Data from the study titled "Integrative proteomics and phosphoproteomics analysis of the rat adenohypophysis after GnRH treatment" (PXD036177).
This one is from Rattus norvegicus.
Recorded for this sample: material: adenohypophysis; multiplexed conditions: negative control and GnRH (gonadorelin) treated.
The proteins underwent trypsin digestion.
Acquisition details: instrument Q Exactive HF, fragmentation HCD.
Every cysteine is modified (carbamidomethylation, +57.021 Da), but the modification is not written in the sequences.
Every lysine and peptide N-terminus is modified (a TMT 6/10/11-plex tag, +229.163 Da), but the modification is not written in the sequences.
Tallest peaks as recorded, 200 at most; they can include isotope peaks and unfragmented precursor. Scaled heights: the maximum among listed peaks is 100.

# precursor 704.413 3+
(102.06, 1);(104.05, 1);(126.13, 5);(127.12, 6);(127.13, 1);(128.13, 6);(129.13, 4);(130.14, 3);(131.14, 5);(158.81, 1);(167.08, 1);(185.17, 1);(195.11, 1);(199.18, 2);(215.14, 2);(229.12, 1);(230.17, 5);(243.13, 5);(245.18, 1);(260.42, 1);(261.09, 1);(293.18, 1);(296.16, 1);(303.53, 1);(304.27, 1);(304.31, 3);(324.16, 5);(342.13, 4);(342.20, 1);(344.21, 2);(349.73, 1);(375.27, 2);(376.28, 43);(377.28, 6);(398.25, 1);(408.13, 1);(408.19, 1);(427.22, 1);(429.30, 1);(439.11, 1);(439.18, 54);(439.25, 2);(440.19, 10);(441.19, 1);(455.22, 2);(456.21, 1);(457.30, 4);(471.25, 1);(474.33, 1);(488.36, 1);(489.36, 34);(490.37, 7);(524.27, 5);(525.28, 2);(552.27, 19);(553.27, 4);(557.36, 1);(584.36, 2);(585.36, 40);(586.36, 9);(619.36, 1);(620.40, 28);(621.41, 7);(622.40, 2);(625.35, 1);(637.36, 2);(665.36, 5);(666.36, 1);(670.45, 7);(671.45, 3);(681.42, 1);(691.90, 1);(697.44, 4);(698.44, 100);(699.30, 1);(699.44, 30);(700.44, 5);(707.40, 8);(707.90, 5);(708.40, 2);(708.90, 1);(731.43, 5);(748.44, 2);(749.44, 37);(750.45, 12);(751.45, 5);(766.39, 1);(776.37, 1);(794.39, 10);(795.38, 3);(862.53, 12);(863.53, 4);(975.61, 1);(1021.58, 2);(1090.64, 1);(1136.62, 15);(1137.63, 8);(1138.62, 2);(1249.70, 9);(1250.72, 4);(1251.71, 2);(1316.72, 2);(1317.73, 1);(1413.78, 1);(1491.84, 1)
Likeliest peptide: NLQIPPEDLIEMLK
Conf.: 99%
PTMs: only the fixed ones
Elemental formula: C90[13C]8H165N19[15N]2O27S
Monoisotopic mass: 2110.2114 Da
Explained intensity: 89%
Backbone bonds with an ion: 12 of 13
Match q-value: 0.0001
From protein: Secretogranin-2 (Scg2, P10362)
Location: 359-372
Measured neutral mass: 2110.217 Da
Peak identities: 102.06 E immonium, 104.05 M immonium, 126.13 reporter, 127.12 reporter, 127.13 reporter, 128.13 reporter, 129.13 reporter, 130.14 reporter, 131.14 reporter, 195.11 int. PP, 215.14 int. IE-CO, 229.12 int. DL, 230.17 cleaved tag, 243.13 int. IE, 245.18 y2 2+, 261.09 int. EM, 324.16 int. PPE, 342.13 int. PED, 342.20 int. DLI, 344.21 b1, 376.28 y1, 377.28 y1 isotope, 429.30 a2, 439.18 int. PPED, 440.19 int. PPED isotope, 441.19 int. PPED 2nd isotope, 455.22 int. PEDL, 457.30 b2, 489.36 y2, 490.37 y2 isotope, 552.27 int. PPEDL, 553.27 int. PPEDL isotope, 557.36 a3, 585.36 b3, 586.36 b3 isotope, 620.40 y3, 621.41 y3 isotope, 665.36 int. PPEDLI, 666.36 int. PPEDLI isotope, 670.45 a4, 681.42 b4-NH3, 698.44 b4, 699.44 b4 isotope, 700.44 b4 2nd isotope, 707.40 y10 2+, 707.90 y10 2+ isotope, 708.40 y10 2+ 2nd isotope, 708.90 y10 2+ 3rd isotope, 731.43 y4-H2O, 749.44 y4, 750.45 y4 isotope, 751.45 y4 2nd isotope, 862.53 y5, 863.53 y5 isotope, 975.61 y6, 1021.58 b7, 1090.64 y7, 1136.62 b8, 1137.63 b8 isotope, 1138.62 b8 2nd isotope, 1249.70 b9, 1316.72 y9, 1317.73 y9 isotope, 1413.78 y10, 1491.84 b11